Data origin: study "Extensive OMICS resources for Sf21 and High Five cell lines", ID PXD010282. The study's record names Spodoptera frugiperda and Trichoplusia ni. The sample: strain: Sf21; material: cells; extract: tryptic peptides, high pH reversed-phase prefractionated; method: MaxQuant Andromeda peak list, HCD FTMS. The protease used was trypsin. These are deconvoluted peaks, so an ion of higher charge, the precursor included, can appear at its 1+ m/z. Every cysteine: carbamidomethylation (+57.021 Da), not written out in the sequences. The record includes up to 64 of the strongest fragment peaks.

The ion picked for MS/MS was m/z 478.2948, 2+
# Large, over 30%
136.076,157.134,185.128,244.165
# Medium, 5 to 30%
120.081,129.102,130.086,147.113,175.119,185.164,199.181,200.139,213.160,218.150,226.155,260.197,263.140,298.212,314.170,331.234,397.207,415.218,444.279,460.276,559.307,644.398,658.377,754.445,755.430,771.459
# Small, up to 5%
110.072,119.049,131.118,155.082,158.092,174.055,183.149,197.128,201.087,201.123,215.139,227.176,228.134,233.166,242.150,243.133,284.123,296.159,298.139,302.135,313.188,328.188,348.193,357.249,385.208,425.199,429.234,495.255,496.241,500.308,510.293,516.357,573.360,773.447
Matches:
1. ALLVDSLPK, almost certain
Mods: none; Intensity explained: 62%; Backbone bonds with an ion: 7 of 8; Observed mass: 954.575 Da; Cleavage: one end was not made by the enzyme
Assigned peaks: 129.102 [y1-H2O+], 130.086 [y1-NH3+], 147.113 [y1+], 157.134 [a2+], 185.128 [b2+], 185.164 [LV-CO internal], 199.181 [LL-CO internal], 201.123 [SL internal], 213.160 [LV internal], 226.155 [y2-H2O+], 227.176 [LL internal], 244.165 [y2+], 284.123 [VDS-H2O internal], 298.212 [b3+], 302.135 [VDS internal], 328.188 [LVD internal], 357.249 [y3+], 415.218 [LVDS internal], 444.279 [y4+], 559.307 [y5+], 658.377 [y6+], 771.459 [y7+]